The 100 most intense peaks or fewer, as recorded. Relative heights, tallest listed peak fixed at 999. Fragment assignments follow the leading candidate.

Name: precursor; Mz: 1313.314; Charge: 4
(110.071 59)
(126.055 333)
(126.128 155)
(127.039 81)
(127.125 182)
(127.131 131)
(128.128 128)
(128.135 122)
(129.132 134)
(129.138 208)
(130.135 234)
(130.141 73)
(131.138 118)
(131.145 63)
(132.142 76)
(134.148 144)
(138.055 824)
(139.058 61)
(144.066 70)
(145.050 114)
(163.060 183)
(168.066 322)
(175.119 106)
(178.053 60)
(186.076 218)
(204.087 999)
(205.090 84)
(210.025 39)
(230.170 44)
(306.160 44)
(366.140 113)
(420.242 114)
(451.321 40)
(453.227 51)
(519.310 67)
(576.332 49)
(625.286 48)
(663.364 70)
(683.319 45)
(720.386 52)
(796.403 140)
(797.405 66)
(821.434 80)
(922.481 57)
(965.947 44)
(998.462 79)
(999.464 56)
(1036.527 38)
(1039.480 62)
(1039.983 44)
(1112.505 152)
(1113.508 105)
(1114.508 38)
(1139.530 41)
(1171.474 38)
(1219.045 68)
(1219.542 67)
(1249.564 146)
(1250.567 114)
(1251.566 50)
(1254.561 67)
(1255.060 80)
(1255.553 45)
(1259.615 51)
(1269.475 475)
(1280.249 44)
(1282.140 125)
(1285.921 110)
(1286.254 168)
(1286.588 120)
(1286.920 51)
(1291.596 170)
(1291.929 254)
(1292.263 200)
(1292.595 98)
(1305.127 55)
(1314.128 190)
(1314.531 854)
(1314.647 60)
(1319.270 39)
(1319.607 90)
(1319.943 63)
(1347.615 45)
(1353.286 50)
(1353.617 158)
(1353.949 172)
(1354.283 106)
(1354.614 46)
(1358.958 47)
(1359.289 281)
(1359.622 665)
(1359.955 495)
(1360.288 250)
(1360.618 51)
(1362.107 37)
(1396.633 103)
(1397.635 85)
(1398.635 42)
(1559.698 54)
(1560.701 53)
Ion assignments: 175.119: y1, 306.160: y2, 453.227: y3, 683.319: y5, 796.403: y6, 998.462: y8, 1112.505: y9, 1249.564: y10, 625.286: y10++, 1396.633: y11, 1559.698: y12, 420.242: b1, 519.310: b2, 576.332: b3, 663.364: b4, 720.386: b5, 821.434: b6, 922.481: b7, 1036.527: b8, 138.055: HexNAc fragment oxonium, 144.066: HexNAc fragment oxonium, 168.066: HexNAc-2H2O oxonium, 186.076: HexNAc-H2O oxonium, 204.087: HexNAc oxonium, 366.140: HexHexNAc oxonium, 1358.958: Y1+++, 110.071: Imm-H, 126.128: tag reporter, 127.125: tag reporter, 127.131: tag reporter, 128.128: tag reporter, 128.135: tag reporter, 129.132: tag reporter, 129.138: tag reporter, 130.135: tag reporter, 130.141: tag reporter, 131.138: tag reporter, 131.145: tag reporter, 132.142: tag reporter, 134.148: tag reporter, 139.058: HexNAc fragment oxonium isotope, 205.090: HexNAc oxonium isotope, 797.405: y6 isotope, 999.464: y8 isotope, 1113.508: y9 isotope, 1114.508: y9 2nd isotope, 1250.567: y10 isotope, 1251.566: y10 2nd isotope, 1397.635: y11 isotope, 1398.635: y11 2nd isotope, 1560.701: y12 isotope
Best candidate: (tmtpro)-DVGSGTTN(HexNAc2Hex6)NSQAC(cam)AQFLEQYFHNSDLTEFMR
Match confidence: 90%
Other candidates: nothing close
PTMs: a TMTpro tag on the N-terminus, an N-glycan of composition HexNAc2Hex6 on N8 and carbamidomethylation on C13; Formula: C211[13C]7H334N46[15N]2O97S2; Theoretical neutral mass: 5249.2295 Da; Backbone bonds with an ion: 18 of 30; From protein: Tripeptidyl-peptidase 1 (Tpp1, O89023); Position in protein: 214-244; Residues the ladder does not order: N9-Q19, S24-D25, T27-E28

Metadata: Organisms in this study: Acyrthosiphon pisum and Mus musculus. Recorded for this sample: material: tissue membrane protein fraction (pooled TMT mix of six tissues); tmt channels: kidney, heart, brain, liver, brown adipose tissue, white adipose tissue (2 replicates each), tissue mixture; extract: SDC-ACE enriched de-palmitoylated peptides; method: TMTpro labelling, high pH RP fractionation, Orbitrap Exploris 480, HCD; fraction: high pH fraction 05. The peptides come from proteins digested with trypsin. Ion dissociation was performed by HCD.